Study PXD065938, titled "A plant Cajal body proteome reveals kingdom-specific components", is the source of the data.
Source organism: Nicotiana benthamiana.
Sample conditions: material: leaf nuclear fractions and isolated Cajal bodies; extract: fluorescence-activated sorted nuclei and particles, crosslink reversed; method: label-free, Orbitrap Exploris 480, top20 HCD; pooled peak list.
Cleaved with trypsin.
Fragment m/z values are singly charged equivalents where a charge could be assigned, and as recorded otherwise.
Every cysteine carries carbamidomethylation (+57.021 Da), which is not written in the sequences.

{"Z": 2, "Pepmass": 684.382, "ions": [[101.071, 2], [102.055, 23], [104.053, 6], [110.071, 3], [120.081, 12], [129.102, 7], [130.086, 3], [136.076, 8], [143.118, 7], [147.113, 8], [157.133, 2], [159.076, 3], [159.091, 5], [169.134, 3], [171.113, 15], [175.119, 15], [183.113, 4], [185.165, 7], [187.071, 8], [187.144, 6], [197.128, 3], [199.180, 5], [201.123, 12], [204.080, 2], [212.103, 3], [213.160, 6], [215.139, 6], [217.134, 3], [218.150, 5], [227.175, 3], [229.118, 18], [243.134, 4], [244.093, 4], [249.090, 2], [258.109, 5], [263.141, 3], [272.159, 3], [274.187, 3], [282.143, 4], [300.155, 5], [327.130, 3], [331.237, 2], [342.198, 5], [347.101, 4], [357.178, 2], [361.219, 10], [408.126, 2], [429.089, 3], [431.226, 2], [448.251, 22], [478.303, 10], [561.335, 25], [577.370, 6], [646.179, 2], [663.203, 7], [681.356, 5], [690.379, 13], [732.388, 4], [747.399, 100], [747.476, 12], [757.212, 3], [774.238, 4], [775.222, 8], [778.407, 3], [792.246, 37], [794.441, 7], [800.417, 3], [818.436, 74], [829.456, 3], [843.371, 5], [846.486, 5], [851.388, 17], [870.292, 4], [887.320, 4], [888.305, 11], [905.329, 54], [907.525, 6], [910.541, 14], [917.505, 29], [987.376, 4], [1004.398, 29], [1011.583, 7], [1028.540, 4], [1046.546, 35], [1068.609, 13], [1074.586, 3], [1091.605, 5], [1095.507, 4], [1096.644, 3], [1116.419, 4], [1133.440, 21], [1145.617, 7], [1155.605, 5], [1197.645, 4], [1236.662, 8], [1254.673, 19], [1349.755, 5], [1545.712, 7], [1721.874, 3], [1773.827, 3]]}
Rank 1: IGEGTYGLVFLAK
Match confidence: high
PTMs: none; Calculated monoisotopic mass: 1366.7497 Da; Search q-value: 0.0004; Precursor neutral mass: 1366.749 Da; Order not fixed by the main ion series: G7-L8
Assigned peaks:
147.11,y1
218.15,y2
331.24,y3
478.30,y4
577.37,y5
747.48,y7
910.54,y8
1011.58,y9
1068.61,y10
1197.65,y11
1254.67,y12
171.11,b2
300.16,b3
357.18,b4
129.10,y1-18
130.09,y1-17
201.12,y2-17
1236.66,y12-18
282.14,b3-18
143.12,a2
272.16,a3
102.06,E immonium
120.08,F immonium
136.08,Y immonium